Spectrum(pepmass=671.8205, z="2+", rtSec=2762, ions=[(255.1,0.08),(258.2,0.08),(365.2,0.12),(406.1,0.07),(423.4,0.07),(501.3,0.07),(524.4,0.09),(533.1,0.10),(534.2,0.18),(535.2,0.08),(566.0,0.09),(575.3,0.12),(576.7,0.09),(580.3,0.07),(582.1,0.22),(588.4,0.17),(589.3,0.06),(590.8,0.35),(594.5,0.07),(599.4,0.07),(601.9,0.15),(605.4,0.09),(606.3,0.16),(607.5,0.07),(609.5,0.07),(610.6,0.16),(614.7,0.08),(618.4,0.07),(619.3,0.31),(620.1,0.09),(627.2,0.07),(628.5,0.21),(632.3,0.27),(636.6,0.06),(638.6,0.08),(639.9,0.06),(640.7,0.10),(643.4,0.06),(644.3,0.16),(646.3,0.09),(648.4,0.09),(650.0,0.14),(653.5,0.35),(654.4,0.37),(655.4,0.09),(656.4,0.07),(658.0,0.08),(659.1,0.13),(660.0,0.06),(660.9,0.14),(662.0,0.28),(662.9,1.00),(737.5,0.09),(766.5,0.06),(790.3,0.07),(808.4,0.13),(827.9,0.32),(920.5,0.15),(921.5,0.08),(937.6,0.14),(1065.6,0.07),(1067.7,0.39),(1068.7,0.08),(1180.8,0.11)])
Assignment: NYQEAKDAFLGS, probability 99%
Modified residues: none
Formula: C59H87N15O21
Matched intensity: 38%
Cleavages seen: 9 of 11
Protein: Albumin (ALB, P02769)
Residues: 341-352
Species: Bos taurus
Neutral mass: 1341.626 Da
Termini: one end was not made by the enzyme
Order not shown by the fragments: N1-Y2, D7-A8
Assignments: 258.2 -> y3-H2O, 423.4 -> y4, 524.4 -> y10-H2O^2, 588.4 -> b5-H2O, 590.8 -> b10^2, 606.3 -> b5, 609.5 -> y6, 619.3 -> b11^2, 662.9 -> precursor-H2O^2, 737.5 -> y7, 808.4 -> y8, 920.5 -> b8, 921.5 -> b8 isotope, 937.6 -> y9, 1065.6 -> y10, 1067.7 -> b9, 1068.7 -> b9 isotope

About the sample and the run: Organism: Grouper iridovirus. Grouper kidney cells infected with GIV (MOI 0.1, 24 h); supernatant filtered through 0.1 µm, concentrated on 3 kDa centrifugal filters, trypsin digested; label-free LC-MS/MS on LTQ Orbitrap Velos. The sample: strain: grouper kidney (GK) cell line; material: culture supernatant (secretome); treatment: Grouper iridovirus infection; dose: MOI 0.1; time: 24 hours post infection; extract: 0.1 µm filtered, 3 kDa concentrated supernatant proteins. Digest: trypsin. Fragment spectra were generated by CID and measured on LTQ Orbitrap Velos. Fragments were measured at unit resolution, so match them within 0.5 m/z.